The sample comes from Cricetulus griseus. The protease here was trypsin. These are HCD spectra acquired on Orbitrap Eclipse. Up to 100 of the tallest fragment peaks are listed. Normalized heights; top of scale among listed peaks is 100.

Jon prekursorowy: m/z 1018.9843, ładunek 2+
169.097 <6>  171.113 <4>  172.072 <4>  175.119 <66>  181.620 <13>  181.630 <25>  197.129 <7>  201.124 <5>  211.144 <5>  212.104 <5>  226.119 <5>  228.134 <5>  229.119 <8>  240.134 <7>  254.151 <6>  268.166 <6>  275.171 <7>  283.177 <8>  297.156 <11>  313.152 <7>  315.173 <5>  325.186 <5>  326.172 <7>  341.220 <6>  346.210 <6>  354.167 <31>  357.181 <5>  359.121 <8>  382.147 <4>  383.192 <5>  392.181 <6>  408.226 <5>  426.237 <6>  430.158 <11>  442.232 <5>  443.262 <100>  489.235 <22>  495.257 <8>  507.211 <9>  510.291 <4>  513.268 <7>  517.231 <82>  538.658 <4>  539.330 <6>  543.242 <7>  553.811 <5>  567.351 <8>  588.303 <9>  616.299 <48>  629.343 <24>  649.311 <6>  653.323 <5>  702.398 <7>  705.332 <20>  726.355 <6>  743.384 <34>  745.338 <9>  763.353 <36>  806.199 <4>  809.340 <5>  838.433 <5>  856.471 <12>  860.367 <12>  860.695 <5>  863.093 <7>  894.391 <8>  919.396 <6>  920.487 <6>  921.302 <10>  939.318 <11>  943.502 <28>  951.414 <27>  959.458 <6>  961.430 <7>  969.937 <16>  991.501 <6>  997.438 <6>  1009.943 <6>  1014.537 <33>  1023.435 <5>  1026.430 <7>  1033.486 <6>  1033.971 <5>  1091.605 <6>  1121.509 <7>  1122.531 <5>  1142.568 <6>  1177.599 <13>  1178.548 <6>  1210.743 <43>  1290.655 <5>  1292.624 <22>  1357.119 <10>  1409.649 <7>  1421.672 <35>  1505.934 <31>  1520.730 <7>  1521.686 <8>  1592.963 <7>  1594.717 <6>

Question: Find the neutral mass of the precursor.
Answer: The m/z less the proton mass (1.00728), all multiplied by 2, is 2035.954 Da.

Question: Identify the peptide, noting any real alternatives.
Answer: {"(-17.03)-QELYVEDYASINWPAQK": 0.99}

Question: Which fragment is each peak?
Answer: 275.171 (y2), 346.210 (y3), 443.262 (y4), 629.343 (y5), 743.384 (y6), 856.471 (y7), 943.502 (y8), 1014.537 (y9), 1177.599 (y10), 1292.624 (y11), 1421.672 (y12), 1520.730 (y13), 354.167 (b3), 517.231 (b4), 616.299 (b5), 745.338 (b6), 860.367 (b7), 1023.435 (b8), 1594.717 (b13), 426.237 (y4-NH3), 726.355 (y6-NH3), 326.172 (a3), 489.235 (a4), 588.303 (a5), 169.097 (PA internal), 201.124 (SI internal), 228.134 (IN internal), 229.119 (VE internal), 297.156 (PAQ internal), 392.181 (YVE internal), 507.211 (YVED internal)

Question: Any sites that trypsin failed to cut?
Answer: The peptide contains none.